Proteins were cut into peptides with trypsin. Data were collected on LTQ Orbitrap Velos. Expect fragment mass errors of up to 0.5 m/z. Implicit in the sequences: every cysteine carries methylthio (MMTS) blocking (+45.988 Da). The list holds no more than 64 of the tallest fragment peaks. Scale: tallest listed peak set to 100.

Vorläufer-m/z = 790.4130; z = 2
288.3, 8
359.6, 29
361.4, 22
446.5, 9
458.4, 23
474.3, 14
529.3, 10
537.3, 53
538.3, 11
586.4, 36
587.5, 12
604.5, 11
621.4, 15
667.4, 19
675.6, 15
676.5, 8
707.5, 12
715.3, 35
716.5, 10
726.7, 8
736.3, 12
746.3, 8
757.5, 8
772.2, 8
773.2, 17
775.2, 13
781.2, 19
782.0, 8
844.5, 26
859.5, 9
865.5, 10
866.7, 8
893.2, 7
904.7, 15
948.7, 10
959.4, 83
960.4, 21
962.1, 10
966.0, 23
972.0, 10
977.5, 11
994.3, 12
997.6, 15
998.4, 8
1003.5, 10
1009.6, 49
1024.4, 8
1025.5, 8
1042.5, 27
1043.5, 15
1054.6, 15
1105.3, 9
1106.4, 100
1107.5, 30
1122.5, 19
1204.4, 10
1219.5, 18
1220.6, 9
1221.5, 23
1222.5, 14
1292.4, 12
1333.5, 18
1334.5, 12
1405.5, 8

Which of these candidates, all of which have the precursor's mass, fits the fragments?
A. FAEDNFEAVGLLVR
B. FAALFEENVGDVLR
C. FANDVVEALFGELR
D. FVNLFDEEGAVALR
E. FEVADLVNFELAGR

Candidate D. The b and y ion matches total 3 for A, 5 for B, 9 for C, 22 for D and 4 for E.

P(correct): 0.99
Interpreted peaks: y_10 = 1106.4, y_9 = 959.4, y_6 = 586.4, y_7 = 715.3, y_10 13C = 1107.5, y_8 = 844.5, b_11 = 1221.5, y_4 = 458.4, b_3 = 361.4, y_9 13C = 960.4, parent-H2O²⁺ = 781.2, y_12²⁺ = 667.4, b_10 = 1122.5, y_11 = 1219.5, y_12 = 1333.5, b_5 = 621.4, b_4 = 474.3, b_11 13C = 1222.5, y_12 13C = 1334.5, b_6 = 736.3, b_8 = 994.3, y_6 13C = 587.5, b_5-NH3 = 604.5, b_8-NH3 = 977.5, b_7 = 865.5, y_5 = 529.3, y_11 13C = 1220.6, b_13 = 1405.5, y_2 = 288.3